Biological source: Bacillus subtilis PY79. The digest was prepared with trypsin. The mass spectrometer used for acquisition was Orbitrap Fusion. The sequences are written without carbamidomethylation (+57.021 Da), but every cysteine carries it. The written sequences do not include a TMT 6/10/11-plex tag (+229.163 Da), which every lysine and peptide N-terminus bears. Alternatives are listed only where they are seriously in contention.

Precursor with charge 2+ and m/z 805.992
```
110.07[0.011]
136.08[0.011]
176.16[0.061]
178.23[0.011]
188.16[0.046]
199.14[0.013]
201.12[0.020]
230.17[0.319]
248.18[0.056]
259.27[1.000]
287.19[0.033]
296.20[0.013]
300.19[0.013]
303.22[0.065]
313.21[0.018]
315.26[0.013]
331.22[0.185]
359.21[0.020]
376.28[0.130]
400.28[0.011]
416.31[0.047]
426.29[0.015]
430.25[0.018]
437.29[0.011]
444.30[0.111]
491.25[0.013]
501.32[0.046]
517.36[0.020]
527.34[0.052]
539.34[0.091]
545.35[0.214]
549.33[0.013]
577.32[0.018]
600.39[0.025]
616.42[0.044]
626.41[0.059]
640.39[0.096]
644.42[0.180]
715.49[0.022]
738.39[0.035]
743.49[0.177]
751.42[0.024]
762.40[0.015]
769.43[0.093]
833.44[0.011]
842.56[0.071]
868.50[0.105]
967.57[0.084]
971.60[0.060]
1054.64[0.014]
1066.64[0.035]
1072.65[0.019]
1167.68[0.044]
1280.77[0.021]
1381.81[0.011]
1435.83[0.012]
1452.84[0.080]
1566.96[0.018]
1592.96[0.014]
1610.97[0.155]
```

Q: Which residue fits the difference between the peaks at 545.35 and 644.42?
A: The separation is 99.07, consistent with valine (V) at residue mass 99.07.

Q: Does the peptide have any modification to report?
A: No reportable modification.

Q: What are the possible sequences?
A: TITVVVETYK
Conf.: 99%
Other contenders: n/a

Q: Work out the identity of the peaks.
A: whole tag at 230.17 | b3 at 545.35 | b1 at 331.22 | b4 at 644.42 | b5 at 743.49 | parent at 1610.97 | y1 at 376.28 | b2 at 444.30 | y5 at 868.50 | y3 at 640.39 | y4 at 769.43 | y2 at 539.34 | y6 at 967.57 | b6 at 842.56 | a1 at 303.22 | b7 at 971.60 | b4-H2O at 626.41 | b3-H2O at 527.34 | a2 at 416.31 | a4 at 616.42 | y8 at 1167.68 | y7 at 1066.64 | y4-H2O at 751.42 | a5 at 715.49 | y9 at 1280.77 | a3 at 517.36 | int. TV at 201.12 | b8 at 1072.65 | b2-H2O at 426.29 | b8-H2O at 1054.64 | int. TVV at 300.19 | int. VV at 199.14 | Imm-Y at 136.08

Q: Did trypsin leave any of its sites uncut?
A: None were missed.

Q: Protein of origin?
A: Small ribosomal subunit protein uS17 (rpsQ, P12874), residues 22 to 31.

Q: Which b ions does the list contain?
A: b1, b2, b3, b4, b5, b6, b7 and b8.

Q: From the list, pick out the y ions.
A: y1, y2, y3, y4, y5, y6, y7, y8 and y9.